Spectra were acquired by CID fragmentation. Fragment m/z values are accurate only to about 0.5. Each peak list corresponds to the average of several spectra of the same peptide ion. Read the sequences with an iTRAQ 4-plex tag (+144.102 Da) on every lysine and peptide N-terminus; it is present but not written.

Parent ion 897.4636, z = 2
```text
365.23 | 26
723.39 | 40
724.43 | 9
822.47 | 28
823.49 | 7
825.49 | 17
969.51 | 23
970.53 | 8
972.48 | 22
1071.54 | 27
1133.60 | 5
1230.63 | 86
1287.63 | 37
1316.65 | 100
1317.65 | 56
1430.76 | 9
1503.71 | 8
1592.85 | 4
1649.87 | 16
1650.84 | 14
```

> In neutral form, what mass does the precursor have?
Result 1792.913 Da; calc: (m/z − 1.00728) × 2.

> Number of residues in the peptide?
Number of residues: 13.

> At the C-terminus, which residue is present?
K, that is, lysine.

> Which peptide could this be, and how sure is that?
GYISPYFVTDSEK
Confidence: confident

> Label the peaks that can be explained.
723.39 (y5); 822.47 (y6); 969.51 (y7); 1316.65 (y10); 1592.85 (y12); 365.23 (b2); 825.49 (b6); 972.48 (b7); 1071.54 (b8); 1287.63 (b10); 1503.71 (b12); 724.43 (y5 M+1); 823.49 (y6 M+1); 970.53 (y7 M+1); 1317.65 (y10 M+1)

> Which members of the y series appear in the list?
y5, y6, y7, y10 and y12.

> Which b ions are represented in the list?
b2, b6, b7, b8, b10 and b12.

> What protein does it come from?
Chaperonin 60 subunit beta 1, chloroplastic (CPN60B1, P21240), residues 252 to 264; number of other genes with the same peptide: 2.

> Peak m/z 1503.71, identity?
For m/z 1503.71, the assignment is b12: the first 12 residues (GYISPYFVTDSE), charge 1+.